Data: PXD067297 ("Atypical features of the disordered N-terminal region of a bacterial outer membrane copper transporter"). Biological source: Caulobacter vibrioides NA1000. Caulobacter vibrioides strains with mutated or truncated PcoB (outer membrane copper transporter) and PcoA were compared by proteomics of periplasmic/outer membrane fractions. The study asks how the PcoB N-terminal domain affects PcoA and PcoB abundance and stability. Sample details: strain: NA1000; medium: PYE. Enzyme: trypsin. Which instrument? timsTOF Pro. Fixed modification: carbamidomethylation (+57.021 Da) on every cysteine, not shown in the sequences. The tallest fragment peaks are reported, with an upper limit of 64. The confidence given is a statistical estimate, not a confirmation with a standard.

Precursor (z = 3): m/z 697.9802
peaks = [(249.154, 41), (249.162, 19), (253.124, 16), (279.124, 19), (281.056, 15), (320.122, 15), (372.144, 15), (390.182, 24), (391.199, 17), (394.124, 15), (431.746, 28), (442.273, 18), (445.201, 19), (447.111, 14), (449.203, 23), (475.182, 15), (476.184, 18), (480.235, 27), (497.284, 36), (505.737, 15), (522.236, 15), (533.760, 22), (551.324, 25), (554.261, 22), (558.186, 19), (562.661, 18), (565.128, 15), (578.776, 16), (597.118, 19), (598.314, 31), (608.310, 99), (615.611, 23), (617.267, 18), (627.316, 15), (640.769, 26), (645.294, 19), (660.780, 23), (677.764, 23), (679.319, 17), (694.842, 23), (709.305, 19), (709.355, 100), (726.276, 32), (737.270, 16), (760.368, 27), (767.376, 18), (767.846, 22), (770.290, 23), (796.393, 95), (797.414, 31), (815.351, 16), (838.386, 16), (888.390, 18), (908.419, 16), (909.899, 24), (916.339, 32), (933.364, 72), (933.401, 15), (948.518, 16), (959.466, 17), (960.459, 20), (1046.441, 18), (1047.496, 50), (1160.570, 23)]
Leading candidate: VDYDYNYLSYSTGVNYR
Est. probability: 90%
Chemical formula: C95H130N22O32
Monoisotopic mass: 2090.9222 Da
Matched intensity: 34%
Cleavages seen: 7 of 16
Assignments:
390.182 → y7-NH3++
394.124 → internal DYD
475.182 → b4-H2O+
480.235 → y8++
554.261 → internal YNYL
608.310 → y5+
709.355 → y6+
770.290 → b6+
796.393 → y7+
916.339 → b7-NH3+
933.364 → b7+
959.466 → y8+
1046.441 → b8+